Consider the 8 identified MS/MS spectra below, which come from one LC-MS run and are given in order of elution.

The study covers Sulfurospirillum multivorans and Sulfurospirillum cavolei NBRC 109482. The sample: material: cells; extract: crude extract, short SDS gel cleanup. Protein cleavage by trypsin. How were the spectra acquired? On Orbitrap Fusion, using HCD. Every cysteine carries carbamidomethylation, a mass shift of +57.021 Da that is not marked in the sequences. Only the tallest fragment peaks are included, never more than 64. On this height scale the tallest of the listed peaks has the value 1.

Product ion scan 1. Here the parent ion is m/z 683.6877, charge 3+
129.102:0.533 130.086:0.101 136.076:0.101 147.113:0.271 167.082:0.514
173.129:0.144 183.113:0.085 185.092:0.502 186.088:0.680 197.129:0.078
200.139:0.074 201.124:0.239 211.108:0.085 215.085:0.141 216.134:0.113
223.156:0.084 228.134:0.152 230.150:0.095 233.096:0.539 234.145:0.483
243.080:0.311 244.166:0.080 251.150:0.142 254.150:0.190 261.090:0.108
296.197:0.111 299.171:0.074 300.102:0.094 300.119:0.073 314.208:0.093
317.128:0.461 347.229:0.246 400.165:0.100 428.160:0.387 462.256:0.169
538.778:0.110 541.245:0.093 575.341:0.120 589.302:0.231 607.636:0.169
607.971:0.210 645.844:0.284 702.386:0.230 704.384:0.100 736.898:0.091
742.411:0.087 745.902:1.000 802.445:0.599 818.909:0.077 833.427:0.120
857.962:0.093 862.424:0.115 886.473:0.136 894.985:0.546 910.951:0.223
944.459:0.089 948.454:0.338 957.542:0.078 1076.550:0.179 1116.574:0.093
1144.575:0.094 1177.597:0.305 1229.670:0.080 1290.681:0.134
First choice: EMGQISLLTKDEEIDISK [firm, 99%]
Modifications: none; Calculated mass: 2048.0347 Da; Precursor mass error: +3.2 ppm; Cleavages seen: 15 of 17; Observed mass: 2048.041 Da
Peak assignments: 147.113 -> y1+ | 234.145 -> y2+ | 347.229 -> y3+ | 462.256 -> y4+ | 575.341 -> y5+ | 704.384 -> y6+ | 833.427 -> y7+ | 948.454 -> y8+ | 1076.550 -> y9+ | 538.778 -> y9++ | 1177.597 -> y10+ | 589.302 -> y10++ | 1290.681 -> y11+ | 645.844 -> y11++ | 702.386 -> y12++ | 745.902 -> y13++ | 802.445 -> y14++ | 894.985 -> y16++ | 261.090 -> b2+ | 129.102 -> y1-H2O+ | 130.086 -> y1-NH3+ | 216.134 -> y2-H2O+ | 736.898 -> y13-H2O++ | 857.962 -> y15-NH3++ | 886.473 -> y16-NH3++ | 243.080 -> b2-H2O+ | 300.102 -> b3-H2O+ | 428.160 -> b4-H2O+ | 541.245 -> b5-H2O+ | 233.096 -> a2+ | 173.129 -> int IS-CO | 183.113 -> int IS-H2O | 186.088 -> int GQ | 201.124 -> int IS | 230.150 -> int TK | 296.197 -> int ISL-H2O | 299.171 -> int GQI | 314.208 -> int ISL | 317.128 -> int MGQ

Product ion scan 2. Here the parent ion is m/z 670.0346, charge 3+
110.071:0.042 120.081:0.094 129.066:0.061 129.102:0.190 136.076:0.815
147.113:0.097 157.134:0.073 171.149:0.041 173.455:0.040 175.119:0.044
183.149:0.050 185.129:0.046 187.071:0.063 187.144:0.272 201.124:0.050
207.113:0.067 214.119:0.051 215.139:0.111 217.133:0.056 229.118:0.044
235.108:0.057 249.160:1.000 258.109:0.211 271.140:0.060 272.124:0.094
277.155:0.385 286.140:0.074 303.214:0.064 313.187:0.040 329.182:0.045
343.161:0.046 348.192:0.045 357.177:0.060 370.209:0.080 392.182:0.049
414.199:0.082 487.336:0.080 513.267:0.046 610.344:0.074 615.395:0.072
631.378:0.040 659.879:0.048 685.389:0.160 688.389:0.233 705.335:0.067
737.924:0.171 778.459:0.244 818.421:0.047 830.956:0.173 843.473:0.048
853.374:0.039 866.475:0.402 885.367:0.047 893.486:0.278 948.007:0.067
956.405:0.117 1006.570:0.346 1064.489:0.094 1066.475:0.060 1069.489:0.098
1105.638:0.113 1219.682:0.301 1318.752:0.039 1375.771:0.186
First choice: LYAGEVGVNVLDYQALRK [firm, 99%]
Modifications: none; Calculated mass: 2007.0789 Da; Precursor mass error: +1.5 ppm; Cleavages seen: 15 of 17; Observed mass: 2007.082 Da
Peak assignments: 147.113 -> y1+ | 303.214 -> y2+ | 487.336 -> y4+ | 615.395 -> y5+ | 778.459 -> y6+ | 893.486 -> y7+ | 1006.570 -> y8+ | 1105.638 -> y9+ | 1219.682 -> y10+ | 610.344 -> y10++ | 1318.752 -> y11+ | 659.879 -> y11++ | 1375.771 -> y12+ | 688.389 -> y12++ | 737.924 -> y13++ | 830.956 -> y15++ | 866.475 -> y16++ | 948.007 -> y17++ | 277.155 -> b2+ | 348.192 -> b3+ | 129.102 -> y1-H2O+ | 249.160 -> a2+ | 129.066 -> int AG | 157.134 -> int AL-CO | 185.129 -> int AL | 187.071 -> int GE | 201.124 -> int EV-CO | 207.113 -> int YA-CO | 214.119 -> int VN | 229.118 -> int EV | 235.108 -> int YA | 258.109 -> int AGE | 271.140 -> int GVN | 286.140 -> int GEV | 313.187 -> int VNV | 343.161 -> int GEVG | 357.177 -> int AGEV | 370.209 -> int VGVN | 392.182 -> int LDY | 136.076 -> imm Y

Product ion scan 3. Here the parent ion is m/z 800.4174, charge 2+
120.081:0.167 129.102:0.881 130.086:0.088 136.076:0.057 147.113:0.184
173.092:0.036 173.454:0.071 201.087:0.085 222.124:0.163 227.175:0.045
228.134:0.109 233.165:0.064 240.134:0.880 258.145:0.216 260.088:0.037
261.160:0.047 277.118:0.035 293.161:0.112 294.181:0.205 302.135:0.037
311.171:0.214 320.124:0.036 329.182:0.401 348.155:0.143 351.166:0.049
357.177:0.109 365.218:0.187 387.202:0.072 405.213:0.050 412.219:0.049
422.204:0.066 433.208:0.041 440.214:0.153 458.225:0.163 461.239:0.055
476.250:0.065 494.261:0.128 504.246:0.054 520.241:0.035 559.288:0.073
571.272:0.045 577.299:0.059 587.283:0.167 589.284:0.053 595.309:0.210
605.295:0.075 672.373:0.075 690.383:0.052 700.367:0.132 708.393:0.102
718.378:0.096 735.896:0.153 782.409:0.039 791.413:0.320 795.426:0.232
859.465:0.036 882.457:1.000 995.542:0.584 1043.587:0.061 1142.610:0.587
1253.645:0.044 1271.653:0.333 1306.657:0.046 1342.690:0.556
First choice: EKAEFISSLTEAFK [firm, 99%]
Modifications: none; Calculated mass: 1598.8192 Da; Precursor mass error: +0.7 ppm; Cleavages seen: 13 of 13; Observed mass: 1598.820 Da
Peak assignments: 147.113 -> y1+ | 294.181 -> y2+ | 365.218 -> y3+ | 494.261 -> y4+ | 595.309 -> y5+ | 708.393 -> y6+ | 795.426 -> y7+ | 882.457 -> y8+ | 995.542 -> y9+ | 1142.610 -> y10+ | 1271.653 -> y11+ | 1342.690 -> y12+ | 735.896 -> y13++ | 258.145 -> b2+ | 329.182 -> b3+ | 458.225 -> b4+ | 605.295 -> b5+ | 718.378 -> b6+ | 1306.657 -> b12+ | 129.102 -> y1-H2O+ | 130.086 -> y1-NH3+ | 476.250 -> y4-H2O+ | 577.299 -> y5-H2O+ | 690.383 -> y6-H2O+ | 1253.645 -> y11-H2O+ | 240.134 -> b2-H2O+ | 311.171 -> b3-H2O+ | 440.214 -> b4-H2O+ | 587.283 -> b5-H2O+ | 700.367 -> b6-H2O+ | 791.413 -> precursor-H2O++ | 173.092 -> int AE-CO | 201.087 -> int AE | 233.165 -> int FI-CO | 261.160 -> int FI | 277.118 -> int EF | 302.135 -> int TEA | 348.155 -> int AEF | 461.239 -> int AEFI | 120.081 -> imm F

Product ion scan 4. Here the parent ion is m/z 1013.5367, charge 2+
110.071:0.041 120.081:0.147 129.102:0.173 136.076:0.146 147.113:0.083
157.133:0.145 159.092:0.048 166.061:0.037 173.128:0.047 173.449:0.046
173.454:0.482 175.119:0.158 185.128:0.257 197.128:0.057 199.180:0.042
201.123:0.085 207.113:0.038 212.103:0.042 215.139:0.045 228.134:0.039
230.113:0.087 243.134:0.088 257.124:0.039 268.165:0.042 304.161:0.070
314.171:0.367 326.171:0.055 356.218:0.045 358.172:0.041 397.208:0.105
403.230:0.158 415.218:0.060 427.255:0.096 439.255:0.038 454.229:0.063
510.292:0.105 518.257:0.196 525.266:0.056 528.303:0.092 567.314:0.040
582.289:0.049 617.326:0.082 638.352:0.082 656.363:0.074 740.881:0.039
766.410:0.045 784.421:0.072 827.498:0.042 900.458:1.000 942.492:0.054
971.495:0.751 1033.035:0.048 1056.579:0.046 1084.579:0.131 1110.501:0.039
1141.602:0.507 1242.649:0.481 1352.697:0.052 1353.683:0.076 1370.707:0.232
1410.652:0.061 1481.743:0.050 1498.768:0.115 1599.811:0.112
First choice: ALELTQQTGIAPWVDVER [firm, 99%]
Modifications: none; Calculated mass: 2025.0531 Da; Precursor mass error: +2.8 ppm; Cleavages seen: 15 of 17; Observed mass: 2025.059 Da
Peak assignments: 175.119 -> y1+ | 304.161 -> y2+ | 403.230 -> y3+ | 518.257 -> y4+ | 617.326 -> y5+ | 900.458 -> y7+ | 971.495 -> y8+ | 1084.579 -> y9+ | 1141.602 -> y10+ | 1242.649 -> y11+ | 1370.707 -> y12+ | 1498.768 -> y13+ | 1599.811 -> y14+ | 185.128 -> b2+ | 314.171 -> b3+ | 427.255 -> b4+ | 528.303 -> b5+ | 656.363 -> b6+ | 784.421 -> b7+ | 942.492 -> b9+ | 1352.697 -> y12-H2O+ | 1353.683 -> y12-NH3+ | 1481.743 -> y13-NH3+ | 740.881 -> y13-H2O++ | 510.292 -> b5-H2O+ | 638.352 -> b6-H2O+ | 766.410 -> b7-H2O+ | 157.133 -> a2+ | 197.128 -> int LT-H2O | 212.103 -> int TQ-H2O | 215.139 -> int LT | 230.113 -> int TQ | 243.134 -> int LE | 257.124 -> int QQ | 356.218 -> int LEL | 358.172 -> int TQQ | 159.092 -> imm W

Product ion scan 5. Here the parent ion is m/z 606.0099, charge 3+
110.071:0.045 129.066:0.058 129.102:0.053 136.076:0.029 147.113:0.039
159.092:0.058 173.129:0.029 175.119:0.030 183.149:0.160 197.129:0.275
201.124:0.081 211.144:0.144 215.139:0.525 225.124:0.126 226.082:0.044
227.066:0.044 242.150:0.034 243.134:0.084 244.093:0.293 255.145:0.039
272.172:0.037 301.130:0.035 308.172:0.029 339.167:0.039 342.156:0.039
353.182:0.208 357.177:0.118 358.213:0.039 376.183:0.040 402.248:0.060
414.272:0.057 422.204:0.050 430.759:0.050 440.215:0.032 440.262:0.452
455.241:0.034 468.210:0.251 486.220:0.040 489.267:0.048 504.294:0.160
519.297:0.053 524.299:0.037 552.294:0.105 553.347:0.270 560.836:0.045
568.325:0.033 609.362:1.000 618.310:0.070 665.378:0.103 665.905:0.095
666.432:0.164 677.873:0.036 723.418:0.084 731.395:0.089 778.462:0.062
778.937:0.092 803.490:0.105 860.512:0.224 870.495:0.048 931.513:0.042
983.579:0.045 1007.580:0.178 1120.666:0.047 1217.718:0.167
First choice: EIQDIPLFGHIIPAPR [firm, 99%]
Modifications: none; Calculated mass: 1815.0043 Da; Precursor mass error: +2.0 ppm; Cleavages seen: 13 of 15; Observed mass: 1815.008 Da
Peak assignments: 175.119 -> y1+ | 272.172 -> y2+ | 440.262 -> y4+ | 553.347 -> y5+ | 666.432 -> y6+ | 803.490 -> y7+ | 402.248 -> y7++ | 860.512 -> y8+ | 430.759 -> y8++ | 1007.580 -> y9+ | 504.294 -> y9++ | 1120.666 -> y10+ | 560.836 -> y10++ | 1217.718 -> y11+ | 609.362 -> y11++ | 665.905 -> y12++ | 723.418 -> y13++ | 243.134 -> b2+ | 486.220 -> b4+ | 255.145 -> y2-NH3+ | 778.937 -> y14-NH3++ | 225.124 -> b2-H2O+ | 353.182 -> b3-H2O+ | 468.210 -> b4-H2O+ | 215.139 -> a2+ | 183.149 -> int IP-CO | 211.144 -> int IP | 242.150 -> int IQ | 244.093 -> int QD | 308.172 -> int GHI | 342.156 -> int FGH | 357.177 -> int IQD | 358.213 -> int PLF | 455.241 -> int LFGH | 552.294 -> int PLFGH | 665.378 -> int PLFGHI | 110.071 -> imm H
Another precursor seems to contribute: ATTTPIEGLSLLEINDK, charge 3, m/z 605.66; its peaks: 147.113 -> y1+ | 376.183 -> y3+ | 489.267 -> y4+ | 618.310 -> y5+ | 731.395 -> y6+ | 931.513 -> y8+

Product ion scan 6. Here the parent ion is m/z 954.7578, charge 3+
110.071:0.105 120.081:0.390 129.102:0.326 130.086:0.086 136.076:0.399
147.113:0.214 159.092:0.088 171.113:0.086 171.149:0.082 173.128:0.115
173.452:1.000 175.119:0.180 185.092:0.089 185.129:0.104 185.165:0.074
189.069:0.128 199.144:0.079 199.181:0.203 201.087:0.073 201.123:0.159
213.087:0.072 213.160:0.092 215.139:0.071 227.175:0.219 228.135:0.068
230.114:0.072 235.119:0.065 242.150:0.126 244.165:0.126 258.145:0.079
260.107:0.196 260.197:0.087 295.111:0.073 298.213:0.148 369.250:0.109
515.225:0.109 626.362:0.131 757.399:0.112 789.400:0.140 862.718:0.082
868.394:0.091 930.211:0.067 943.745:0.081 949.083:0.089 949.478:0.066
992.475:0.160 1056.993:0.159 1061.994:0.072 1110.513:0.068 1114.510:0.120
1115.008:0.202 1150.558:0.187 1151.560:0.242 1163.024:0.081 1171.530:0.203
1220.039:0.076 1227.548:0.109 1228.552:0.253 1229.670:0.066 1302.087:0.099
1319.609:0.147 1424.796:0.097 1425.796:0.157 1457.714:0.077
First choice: MGAFNNDENYEHLRDTMYELFPR [good, 90%]
Modifications: none; Calculated mass: 2861.2537 Da; Precursor mass error: -0.8 ppm; Cleavages seen: 8 of 22; Observed mass: 2861.252 Da
Peak assignments: 175.119 -> y1+ | 789.400 -> y12++ | 992.475 -> y15++ | 1056.993 -> y16++ | 1114.510 -> y17++ | 1228.552 -> y19++ | 1302.087 -> y20++ | 868.394 -> y20+++ | 189.069 -> b2+ | 260.107 -> b3+ | 1163.024 -> y18-NH3++ | 1220.039 -> y19-NH3++ | 949.083 -> precursor-NH3+++ | 110.071 -> imm H | 120.081 -> imm F | 136.076 -> imm Y | 1115.008 -> y17++ 13C

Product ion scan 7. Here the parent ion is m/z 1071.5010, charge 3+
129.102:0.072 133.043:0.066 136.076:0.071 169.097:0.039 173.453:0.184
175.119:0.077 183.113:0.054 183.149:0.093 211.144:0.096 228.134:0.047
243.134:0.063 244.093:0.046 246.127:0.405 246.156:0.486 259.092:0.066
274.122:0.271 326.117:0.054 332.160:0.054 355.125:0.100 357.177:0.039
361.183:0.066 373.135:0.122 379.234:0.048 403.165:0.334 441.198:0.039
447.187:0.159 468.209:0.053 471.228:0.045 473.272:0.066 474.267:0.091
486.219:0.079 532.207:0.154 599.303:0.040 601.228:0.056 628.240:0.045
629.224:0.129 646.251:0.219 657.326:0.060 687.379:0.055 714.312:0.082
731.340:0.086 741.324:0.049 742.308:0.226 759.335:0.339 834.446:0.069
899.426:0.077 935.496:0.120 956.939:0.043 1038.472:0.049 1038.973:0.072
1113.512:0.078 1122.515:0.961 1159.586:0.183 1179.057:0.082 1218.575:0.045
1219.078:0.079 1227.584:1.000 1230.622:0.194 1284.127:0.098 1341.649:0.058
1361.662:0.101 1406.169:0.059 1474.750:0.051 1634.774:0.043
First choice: CLEENLPLPAYDYCLMASHTFNVLDAR [firm, 99%]
Modifications: only the fixed ones; Calculated mass: 3211.4777 Da; Precursor mass error: +1.1 ppm; Cleavages seen: 22 of 26; Observed mass: 3211.481 Da
Peak assignments: 175.119 -> y1+ | 246.156 -> y2+ | 361.183 -> y3+ | 474.267 -> y4+ | 687.379 -> y6+ | 834.446 -> y7+ | 935.496 -> y8+ | 1159.586 -> y10+ | 1230.622 -> y11+ | 1361.662 -> y12+ | 1474.750 -> y13+ | 1634.774 -> y14+ | 899.426 -> y15++ | 956.939 -> y16++ | 1038.472 -> y17++ | 1122.515 -> y19++ | 1179.057 -> y20++ | 1227.584 -> y21++ | 1284.127 -> y22++ | 274.122 -> b2+ | 403.165 -> b3+ | 532.207 -> b4+ | 646.251 -> b5+ | 759.335 -> b6+ | 1113.512 -> y19-H2O++ | 1218.575 -> y21-H2O++ | 1219.078 -> y21-NH3++ | 628.240 -> b5-H2O+ | 629.224 -> b5-NH3+ | 741.324 -> b6-H2O+ | 742.308 -> b6-NH3+ | 133.043 -> a1+ | 246.127 -> a2+ | 731.340 -> a6+ | 169.097 -> int PA | 183.149 -> int LP-CO | 211.144 -> int LP | 228.134 -> int NL | 243.134 -> int LE | 244.093 -> int EN | 259.092 -> int EE | 332.160 -> int PAY | 355.125 -> int EEN-H2O | 357.177 -> int ENL | 373.135 -> int EEN | 379.234 -> int PLPA | 447.187 -> int PAYD | 486.219 -> int LEEN | 657.326 -> int PLPAYD | 136.076 -> imm Y | 1038.973 -> y17++ 13C

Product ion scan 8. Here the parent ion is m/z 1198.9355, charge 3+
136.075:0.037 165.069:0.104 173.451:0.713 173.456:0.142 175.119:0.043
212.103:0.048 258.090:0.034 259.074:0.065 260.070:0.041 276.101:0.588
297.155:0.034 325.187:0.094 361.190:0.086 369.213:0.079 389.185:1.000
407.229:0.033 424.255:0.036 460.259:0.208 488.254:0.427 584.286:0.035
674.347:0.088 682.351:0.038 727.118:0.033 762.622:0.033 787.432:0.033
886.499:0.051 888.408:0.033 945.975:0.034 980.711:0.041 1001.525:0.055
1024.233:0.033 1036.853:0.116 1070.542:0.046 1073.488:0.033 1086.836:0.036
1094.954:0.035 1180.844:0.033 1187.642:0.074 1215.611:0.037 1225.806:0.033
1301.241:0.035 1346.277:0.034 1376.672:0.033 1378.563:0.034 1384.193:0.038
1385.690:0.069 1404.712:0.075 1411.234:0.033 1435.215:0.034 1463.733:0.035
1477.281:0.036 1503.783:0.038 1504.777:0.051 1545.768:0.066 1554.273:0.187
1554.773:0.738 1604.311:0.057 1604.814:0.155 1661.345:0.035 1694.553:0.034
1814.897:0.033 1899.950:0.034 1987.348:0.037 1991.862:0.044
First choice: M[Oxidation]QLVPSGVQNVMEAYLESVVSMGKDVIGEELAR [good, 90%]
Modifications: oxidation on M1; Calculated mass: 3593.7779 Da; Precursor mass error: +1.9 ppm; Cleavages seen: 11 of 32; Observed mass: 3593.785 Da
Peak assignments: 175.119 -> y1+ | 674.347 -> y6+ | 787.432 -> y7+ | 886.499 -> y8+ | 1001.525 -> y9+ | 1404.712 -> y13+ | 1503.783 -> y14+ | 1384.193 -> y25++ | 276.101 -> b2+ | 389.185 -> b3+ | 488.254 -> b4+ | 212.103 -> b2-CH4SO+ | 258.090 -> b2-H2O+ | 259.074 -> b2-NH3+ | 325.187 -> b3-CH4SO+ | 424.255 -> b4-CH4SO+ | 361.190 -> a3+ | 460.259 -> a4+ | 136.075 -> imm Y | 1504.777 -> y14+ 13C